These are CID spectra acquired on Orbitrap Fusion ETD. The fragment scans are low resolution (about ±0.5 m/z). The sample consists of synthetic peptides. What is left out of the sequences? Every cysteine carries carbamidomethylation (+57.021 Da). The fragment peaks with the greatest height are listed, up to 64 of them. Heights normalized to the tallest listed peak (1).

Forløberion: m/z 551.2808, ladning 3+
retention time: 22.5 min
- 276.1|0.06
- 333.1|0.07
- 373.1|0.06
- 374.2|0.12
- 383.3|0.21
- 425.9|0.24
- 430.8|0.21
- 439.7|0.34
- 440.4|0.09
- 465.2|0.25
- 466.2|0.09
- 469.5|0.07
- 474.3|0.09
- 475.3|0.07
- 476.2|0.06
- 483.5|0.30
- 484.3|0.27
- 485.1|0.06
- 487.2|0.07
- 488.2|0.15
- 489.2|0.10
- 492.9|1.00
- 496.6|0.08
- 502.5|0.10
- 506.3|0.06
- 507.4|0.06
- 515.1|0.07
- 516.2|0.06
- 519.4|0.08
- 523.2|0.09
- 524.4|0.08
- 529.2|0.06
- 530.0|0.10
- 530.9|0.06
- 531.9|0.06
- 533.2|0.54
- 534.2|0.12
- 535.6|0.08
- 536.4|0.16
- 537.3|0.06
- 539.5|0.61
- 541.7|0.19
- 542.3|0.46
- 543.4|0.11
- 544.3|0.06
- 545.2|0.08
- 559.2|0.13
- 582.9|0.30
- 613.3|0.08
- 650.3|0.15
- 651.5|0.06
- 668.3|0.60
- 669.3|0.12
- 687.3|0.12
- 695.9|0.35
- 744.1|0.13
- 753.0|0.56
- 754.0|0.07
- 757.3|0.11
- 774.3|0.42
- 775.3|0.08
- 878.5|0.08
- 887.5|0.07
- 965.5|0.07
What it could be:
- TQHTSLPLSKAPENE	almost certain, 99%
Mods: none
Monoisotopic mass: 1650.8213 Da
Matched intensity: 50%
Bond coverage: 8 of 14
Neutral mass: 1650.821 Da
Peptide ends: one end was not made by the enzyme
Peak annotations: 373.1 [y3-H2O] | 383.3 [b7++] | 430.8 [b8-H2O++] | 439.7 [b8++] | 474.3 [b9-H2O++] | 488.2 [y4] | 492.9 [y9++] | 502.5 [b14+++] | 559.2 [y5] | 582.9 [b11++] | 650.3 [b6-H2O] | 651.5 [b6-H2O isotope] | 668.3 [b6] | 687.3 [y6] | 695.9 [b13++] | 744.1 [b14-H2O++] | 753.0 [b14++] | 757.3 [y7-NH3] | 774.3 [y7] | 775.3 [y7 isotope] | 878.5 [b8] | 887.5 [y8] | 965.5 [b9]